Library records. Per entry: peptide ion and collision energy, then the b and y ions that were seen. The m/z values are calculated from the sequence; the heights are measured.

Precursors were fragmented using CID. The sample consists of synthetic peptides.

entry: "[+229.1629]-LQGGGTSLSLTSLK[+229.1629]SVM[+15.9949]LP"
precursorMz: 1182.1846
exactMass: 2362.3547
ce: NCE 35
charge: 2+
mass: [343.254, 471.313, 528.334, 585.356, 642.377, 743.425, 810.976, 830.457, 861.500, 901.543, 918.521, 919.548, 943.541, 945.059, 947.032, 994.593, 1011.061, 1030.573, 1032.632, 1068.111, 1119.665, 1124.653, 1143.657, 1220.712, 1244.705, 1331.737, 1333.796, 1420.828, 1444.821, 1533.912, 1620.944, 1779.014, 1802.079, 1893.056, 1988.179]
rel_int: [1.0, 4.0, 2.0, 1.0, 2.0, 3.0, 1.0, 5.0, 1.0, 25.0, 1.0, 4.0, 8.0, 19.0, 4.0, 53.0, 1.0, 6.0, 3.0, 41.0, 8.0, 100.0, 5.0, 4.0, 6.0, 3.0, 2.0, 4.0, 4.0, 1.0, 2.0, 1.0, 2.0, 2.0, 1.0]
annotation: ["b1", "b2", "b3", "b4", "b5", "b6", "y13++", "b7", "y14++", "b14++", "y16++", "y6", "b8", "b15++", "y17++", "b16++", "y18++", "b9", "y7", "b17++", "y8", "b18++", "b10", "y9", "b11", "b12", "y10", "y11", "b13", "y12", "y13", "y15", "b14", "y17", "b16"]

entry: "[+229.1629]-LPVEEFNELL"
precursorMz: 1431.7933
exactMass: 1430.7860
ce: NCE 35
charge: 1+
mass: [539.375, 668.418, 797.461, 944.529, 1058.572, 1089.546, 1187.615, 1300.699]
rel_int: [5.0, 14.0, 23.0, 18.0, 22.0, 18.0, 87.0, 100.0]
annotation: ["b3", "b4", "b5", "b6", "b7", "y9", "b8", "b9"]

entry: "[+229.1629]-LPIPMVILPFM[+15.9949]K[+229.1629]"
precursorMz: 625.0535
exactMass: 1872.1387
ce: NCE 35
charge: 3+
mass: [335.693, 376.276, 384.220, 440.762, 497.304, 523.311, 546.838, 553.391, 670.380, 767.432, 781.484, 880.553, 993.637, 1106.721]
rel_int: [1.0, 6.0, 51.0, 45.0, 100.0, 4.0, 5.0, 5.0, 3.0, 71.0, 1.0, 12.0, 13.0, 15.0]
annotation: ["y3++", "y1", "y4++", "y5++", "y6++", "y2", "y7++", "b3", "y3", "y4", "b5", "b6", "b7", "b8"]

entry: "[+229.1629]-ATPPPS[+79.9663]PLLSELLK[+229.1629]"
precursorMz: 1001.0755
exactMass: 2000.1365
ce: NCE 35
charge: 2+
mass: [301.207, 376.276, 402.255, 489.360, 499.308, 571.373, 596.361, 602.444, 654.872, 693.413, 703.399, 731.486, 751.925, 800.452, 818.518, 850.975, 860.412, 931.603, 957.464, 1044.687, 1070.548, 1141.739, 1183.633, 1270.665, 1308.738, 1399.707, 1405.791, 1502.843, 1512.791, 1599.896, 1625.875, 1700.944]
rel_int: [9.0, 24.0, 57.0, 10.0, 3.0, 4.0, 4.0, 9.0, 5.0, 2.0, 10.0, 10.0, 100.0, 39.0, 21.0, 12.0, 9.0, 15.0, 41.0, 2.0, 5.0, 89.0, 4.0, 2.0, 6.0, 2.0, 11.0, 40.0, 3.0, 50.0, 5.0, 3.0]
annotation: ["b1", "y1", "b2", "y2", "b3", "y8++", "b4", "y3", "y9++", "b5", "y10++", "y4", "y11++", "y12++", "y5", "y13++", "b6", "y6", "b7", "y7", "b8", "y8", "b9", "b10", "y9", "b11", "y10", "y11", "b12", "y12", "b13", "y13"]

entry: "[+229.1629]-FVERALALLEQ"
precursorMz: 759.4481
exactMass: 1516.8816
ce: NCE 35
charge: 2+
mass: [377.239, 389.203, 473.290, 476.307, 502.287, 508.808, 565.350, 571.332, 573.324, 605.350, 621.892, 686.408, 832.488, 913.547, 945.572, 1016.609, 1042.589, 1129.693, 1141.658, 1242.777, 1371.820]
rel_int: [4.0, 1.0, 3.0, 3.0, 1.0, 6.0, 29.0, 1.0, 1.0, 7.0, 38.0, 100.0, 2.0, 6.0, 6.0, 7.0, 4.0, 11.0, 6.0, 10.0, 8.0]
annotation: ["b1", "y3", "b6++", "b2", "y4", "b7++", "b8++", "y10++", "y5", "b3", "b9++", "y6", "b5", "y8", "b6", "b7", "y9", "b8", "y10", "b9", "b10"]

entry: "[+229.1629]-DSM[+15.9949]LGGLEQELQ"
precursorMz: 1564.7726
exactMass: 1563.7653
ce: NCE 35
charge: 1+
mass: [579.265, 646.304, 692.349, 749.370, 806.392, 873.431, 919.476, 986.515, 1048.518, 1176.577, 1220.583, 1305.619, 1418.703]
rel_int: [5.6, 1.4, 11.1, 5.6, 9.7, 4.2, 19.4, 4.2, 37.5, 25.0, 11.1, 80.6, 100.0]
annotation: ["b3", "y5", "b4", "b5", "b6", "y8", "b7", "y9", "b8", "b9", "y11", "b10", "b11"]

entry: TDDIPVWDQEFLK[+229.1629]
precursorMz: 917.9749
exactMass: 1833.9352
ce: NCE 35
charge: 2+
mass: [332.109, 376.276, 445.193, 489.360, 504.782, 542.246, 597.821, 636.428, 641.314, 695.882, 752.424, 765.471, 809.938, 827.393, 867.451, 893.529, 942.420, 1008.556, 1070.479, 1194.636, 1199.521, 1293.704, 1346.590, 1390.757, 1459.674, 1503.841]
rel_int: [10.0, 27.5, 8.8, 11.2, 1.2, 1.2, 3.8, 13.7, 6.2, 100.0, 7.5, 11.2, 5.0, 7.5, 6.2, 11.2, 3.8, 18.8, 3.8, 28.8, 5.0, 2.5, 5.0, 56.2, 16.2, 1.2]
annotation: ["b3", "y1", "b4", "y2", "y6++", "b5", "y7++", "y3", "b6", "y9++", "y10++", "y4", "y11++", "b7", "y12++", "y5", "b8", "y6", "b9", "y7", "b10", "y8", "b11", "y9", "b12", "y10"]

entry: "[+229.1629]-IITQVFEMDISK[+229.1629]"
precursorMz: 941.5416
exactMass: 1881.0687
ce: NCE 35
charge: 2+
mass: [343.254, 376.276, 456.338, 463.308, 557.386, 576.392, 685.445, 691.419, 713.876, 770.418, 784.513, 822.459, 931.581, 951.502, 1060.624, 1098.570, 1191.665, 1197.639, 1306.691, 1325.697, 1419.776, 1426.745, 1506.807, 1539.829]
rel_int: [39.0, 25.0, 40.0, 37.0, 23.0, 100.0, 64.0, 31.0, 1.0, 1.0, 73.0, 45.0, 16.0, 23.0, 43.0, 84.0, 16.0, 39.0, 76.0, 19.0, 20.0, 52.0, 10.0, 46.0]
annotation: ["b1", "y1", "b2", "y2", "b3", "y3", "b4", "y4", "y10++", "y11++", "b5", "y5", "b6", "y6", "b7", "y7", "b8", "y8", "b9", "y9", "b10", "y10", "b11", "y11"]

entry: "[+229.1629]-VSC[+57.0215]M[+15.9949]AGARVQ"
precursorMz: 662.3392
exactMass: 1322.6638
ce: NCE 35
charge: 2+
mass: [246.145, 301.174, 329.239, 402.246, 416.271, 473.283, 498.223, 530.305, 539.770, 576.301, 589.305, 601.342, 723.337, 748.377, 794.374, 851.395, 908.408, 922.432, 995.440, 1078.533, 1177.602]
rel_int: [4.0, 16.0, 42.0, 8.0, 16.0, 5.0, 2.0, 33.0, 100.0, 20.0, 83.0, 27.0, 8.0, 6.0, 27.0, 11.0, 10.0, 15.0, 56.0, 2.0, 3.0]
annotation: ["y2", "y6++", "b1", "y3", "b2", "y4", "y9++", "y5", "b8++", "b3", "b9++", "y6", "b4", "y7", "b5", "b6", "y8", "b7", "y9", "b8", "b9"]

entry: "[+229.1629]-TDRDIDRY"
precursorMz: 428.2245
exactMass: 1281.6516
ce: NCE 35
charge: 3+
mass: [182.081, 301.677, 331.218, 338.182, 341.164, 359.190, 415.732, 419.214, 446.245, 453.209, 473.246, 476.728, 551.296, 566.293, 602.346, 681.320]
rel_int: [5.0, 19.0, 6.0, 73.0, 2.0, 57.0, 7.0, 100.0, 60.0, 20.0, 71.0, 3.0, 8.0, 21.0, 1.0, 10.0]
annotation: ["y1", "b3++", "b1", "y2", "y5++", "b4++", "b5++", "y6++", "b2", "y3", "b6++", "y7++", "b7++", "y4", "b3", "y5"]

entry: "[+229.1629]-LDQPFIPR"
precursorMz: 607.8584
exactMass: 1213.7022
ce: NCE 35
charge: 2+
mass: [175.119, 272.172, 315.192, 343.254, 385.256, 458.281, 532.324, 586.340, 629.377, 757.436, 830.461, 872.462, 943.545, 1040.598]
rel_int: [1.0, 7.0, 4.0, 8.0, 2.0, 100.0, 3.0, 22.0, 14.0, 80.0, 14.0, 11.0, 27.0, 3.0]
annotation: ["y1", "y2", "y5++", "b1", "y3", "b2", "y4", "b3", "y5", "y6", "b5", "y7", "b6", "b7"]